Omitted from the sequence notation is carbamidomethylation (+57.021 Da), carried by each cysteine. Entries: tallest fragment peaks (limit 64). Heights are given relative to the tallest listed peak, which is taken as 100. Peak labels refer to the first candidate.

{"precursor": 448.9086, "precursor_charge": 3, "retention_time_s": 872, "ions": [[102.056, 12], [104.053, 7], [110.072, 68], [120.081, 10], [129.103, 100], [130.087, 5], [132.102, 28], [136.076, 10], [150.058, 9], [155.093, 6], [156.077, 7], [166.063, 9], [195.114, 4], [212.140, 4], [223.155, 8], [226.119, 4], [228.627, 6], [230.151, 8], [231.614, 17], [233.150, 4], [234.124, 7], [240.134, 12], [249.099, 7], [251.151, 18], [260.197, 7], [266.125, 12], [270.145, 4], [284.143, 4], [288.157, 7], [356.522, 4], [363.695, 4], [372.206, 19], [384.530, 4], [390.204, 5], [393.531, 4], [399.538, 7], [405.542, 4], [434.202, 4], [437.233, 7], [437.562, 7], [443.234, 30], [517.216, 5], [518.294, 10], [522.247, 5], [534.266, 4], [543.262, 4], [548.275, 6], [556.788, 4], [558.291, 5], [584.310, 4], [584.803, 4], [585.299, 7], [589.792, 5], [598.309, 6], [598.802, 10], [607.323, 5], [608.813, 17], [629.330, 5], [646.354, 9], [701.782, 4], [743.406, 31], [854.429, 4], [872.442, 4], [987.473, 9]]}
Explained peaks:
132.10 y1
233.15 y2
518.29 y4
646.35 y5
743.41 y6
372.21 y6 2+
872.44 y7
987.47 y8
558.29 y9 2+
608.81 y10 2+
230.15 b2
556.79 b9 2+
629.33 y5-NH3
363.70 y6-NH3 2+
854.43 y7-H2O
212.14 b2-H2O
228.63 b4-NH3 2+
584.31 b5-H2O
548.28 b9-NH3 2+
598.31 b10-H2O 2+
598.80 b10-NH3 2+
443.23 parent-NH3 3+
102.06 E immonium
Likeliest peptide: KTKDEPQRETL
P(correct): 99%
Modifications: none; Molecular formula: C56H97N17O21; Explained intensity: 36%; Bond coverage: 9 of 10; Protein: CD9 antigen (CD9, P21926); Observed mass: 1343.704 Da; Residues the ladder does not order: R8-E9

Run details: Species sampled: Homo sapiens. Recorded for this sample: material: prefrontal cortex, sarkosyl-insoluble filament extract; clinical group: FTLD-TDP type C; extract: sarkosyl-insoluble, chymotrypsin digest; fraction: 1. Proteins were proteolysed with chymotrypsin. Mass spectrometer Q Exactive Plus, fragmentation HCD.